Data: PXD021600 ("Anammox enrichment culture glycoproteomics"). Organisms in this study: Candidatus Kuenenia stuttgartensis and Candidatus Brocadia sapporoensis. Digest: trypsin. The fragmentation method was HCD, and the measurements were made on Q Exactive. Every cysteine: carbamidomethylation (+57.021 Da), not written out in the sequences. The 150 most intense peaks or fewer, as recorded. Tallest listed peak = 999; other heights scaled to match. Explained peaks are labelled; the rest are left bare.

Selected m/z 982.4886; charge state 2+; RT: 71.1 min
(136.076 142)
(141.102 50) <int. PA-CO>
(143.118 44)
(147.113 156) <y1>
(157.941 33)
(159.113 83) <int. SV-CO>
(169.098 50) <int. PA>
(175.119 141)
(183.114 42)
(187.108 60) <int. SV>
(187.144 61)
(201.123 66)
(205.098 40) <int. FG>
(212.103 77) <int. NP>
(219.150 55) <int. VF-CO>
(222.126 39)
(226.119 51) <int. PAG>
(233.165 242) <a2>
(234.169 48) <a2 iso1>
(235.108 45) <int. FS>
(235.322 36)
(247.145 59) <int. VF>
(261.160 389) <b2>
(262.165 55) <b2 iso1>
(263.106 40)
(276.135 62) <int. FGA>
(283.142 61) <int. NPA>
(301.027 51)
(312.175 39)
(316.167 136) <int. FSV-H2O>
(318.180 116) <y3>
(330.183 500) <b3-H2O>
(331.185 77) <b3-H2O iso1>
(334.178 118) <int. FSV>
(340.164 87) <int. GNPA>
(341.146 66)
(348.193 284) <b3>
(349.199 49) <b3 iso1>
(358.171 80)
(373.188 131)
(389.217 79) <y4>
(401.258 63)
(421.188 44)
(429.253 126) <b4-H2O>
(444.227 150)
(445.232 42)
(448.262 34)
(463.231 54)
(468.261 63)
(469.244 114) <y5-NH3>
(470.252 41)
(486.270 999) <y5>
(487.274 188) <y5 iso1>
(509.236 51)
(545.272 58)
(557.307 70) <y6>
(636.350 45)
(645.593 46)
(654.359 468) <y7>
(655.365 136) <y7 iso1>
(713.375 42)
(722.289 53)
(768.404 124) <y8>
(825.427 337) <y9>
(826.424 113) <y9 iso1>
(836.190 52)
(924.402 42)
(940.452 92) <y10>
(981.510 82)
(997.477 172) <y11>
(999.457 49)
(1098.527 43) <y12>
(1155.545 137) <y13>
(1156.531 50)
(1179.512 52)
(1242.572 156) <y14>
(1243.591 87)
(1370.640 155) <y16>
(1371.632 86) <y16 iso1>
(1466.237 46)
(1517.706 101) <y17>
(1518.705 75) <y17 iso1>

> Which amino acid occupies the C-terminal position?
It is lysine (K).

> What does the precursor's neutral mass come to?
First m/z − 1.00728, then × 2: 1962.963 Da.

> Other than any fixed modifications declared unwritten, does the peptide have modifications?
Yes, this peptide carries deamidation on N12.

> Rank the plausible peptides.
- IFSVFGASGTGN[+0.9840]GNPAPAGNK	almost certain, 98%